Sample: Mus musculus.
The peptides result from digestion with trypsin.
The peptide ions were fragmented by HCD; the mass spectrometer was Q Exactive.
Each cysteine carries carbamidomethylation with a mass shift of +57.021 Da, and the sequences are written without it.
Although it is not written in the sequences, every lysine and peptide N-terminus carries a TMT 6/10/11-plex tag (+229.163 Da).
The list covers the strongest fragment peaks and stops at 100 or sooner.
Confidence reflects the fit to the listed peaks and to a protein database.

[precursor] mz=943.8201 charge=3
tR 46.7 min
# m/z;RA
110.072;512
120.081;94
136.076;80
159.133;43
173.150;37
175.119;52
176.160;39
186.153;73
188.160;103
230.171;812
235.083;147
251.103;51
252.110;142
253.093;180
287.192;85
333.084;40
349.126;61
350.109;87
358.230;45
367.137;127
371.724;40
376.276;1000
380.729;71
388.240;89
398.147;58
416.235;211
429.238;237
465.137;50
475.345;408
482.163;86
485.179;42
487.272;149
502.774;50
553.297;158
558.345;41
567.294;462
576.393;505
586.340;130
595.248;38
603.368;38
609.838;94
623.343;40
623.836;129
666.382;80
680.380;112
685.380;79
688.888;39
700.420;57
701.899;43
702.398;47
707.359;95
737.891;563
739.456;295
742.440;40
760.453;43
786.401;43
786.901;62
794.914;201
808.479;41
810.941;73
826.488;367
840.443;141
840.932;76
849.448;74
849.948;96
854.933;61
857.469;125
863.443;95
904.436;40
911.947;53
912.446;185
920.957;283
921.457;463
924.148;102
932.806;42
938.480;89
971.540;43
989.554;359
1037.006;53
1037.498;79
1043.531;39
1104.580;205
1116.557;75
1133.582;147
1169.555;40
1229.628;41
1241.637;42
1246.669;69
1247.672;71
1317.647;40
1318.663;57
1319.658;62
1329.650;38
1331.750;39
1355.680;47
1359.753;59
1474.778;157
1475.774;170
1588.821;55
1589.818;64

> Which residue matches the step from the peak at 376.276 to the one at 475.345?
Observed 99.069, residue mass 99.068, matched to valine (V).

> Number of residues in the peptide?
Residue count: 20.

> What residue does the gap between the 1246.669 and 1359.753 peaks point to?
It works out to 113.084, which fits leucine or isoleucine (L/I) (residue mass 113.084).

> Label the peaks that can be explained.
376.276 = y1 +K, 475.345 = y2 +V, 576.393 = y3 +T, 739.456 = y4 +Y, 826.488 = y5 +S, 989.554 = y6 +Y, 1104.580 = y7 +D, 1241.637 = y8 +H, 1355.680 = y9 +N, 287.192 = b1 +G, 416.235 = b2 +E, 487.272 = b3 +A, 586.340 = b4 +V, 742.440 = b5 +R, 371.724 = b5(2+), 857.469 = b6 +D, 429.238 = b6(2+), 502.774 = b7(2+) +F, 1133.582 = b8 +E, 567.294 = b8(2+), 1246.669 = b9 +I, 623.836 = b9(2+), 1359.753 = b10 +I, 680.380 = b10(2+), 1474.778 = b11 +D, 737.891 = b11(2+), 1588.821 = b12 +N, 794.914 = b12(2+), 863.443 = b13(2+) +H, 920.957 = b14(2+) +D, 808.479 = y5-H2O, 971.540 = y6-H2O, 840.443 = b6-NH3, 1116.557 = b8-NH3, 1229.628 = b9-NH3, 786.401 = b12-NH3(2+), 854.933 = b13-NH3(2+), 911.947 = b14-H2O(2+), 912.446 = b14-NH3(2+), 1037.006 = b16-H2O(2+), 1037.498 = b16-NH3(2+), 1169.555 = b18-NH3(2+), 388.240 = a2, 558.345 = a4, 1331.750 = a10, 251.103 = int(YS), 252.110 = int(NH), 253.093 = int(HD), 367.137 = int(DNH), 482.163 = int(DNHD), 110.072 = imm(H), 120.081 = imm(F), 136.076 = imm(Y), 230.171 = tag ion, 786.901 = b12-NH3(2+) isotope, 921.457 = b14(2+) isotope, 1247.672 = b9 isotope, 1475.774 = b11 isotope, 1589.818 = b12 isotope

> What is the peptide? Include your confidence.
  GEAVRDFEIIDNHDYSYTVK, secure, 99%

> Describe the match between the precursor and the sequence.
Calculated m/z 943.8202 implies an error of -0.1 ppm.

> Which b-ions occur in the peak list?
b1, b2, b3, b4, b5, b6, b7, b8, b9, b10, b11, b12, b13 and b14.

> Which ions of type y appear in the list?
y1, y2, y3, y4, y5, y6, y7, y8 and y9.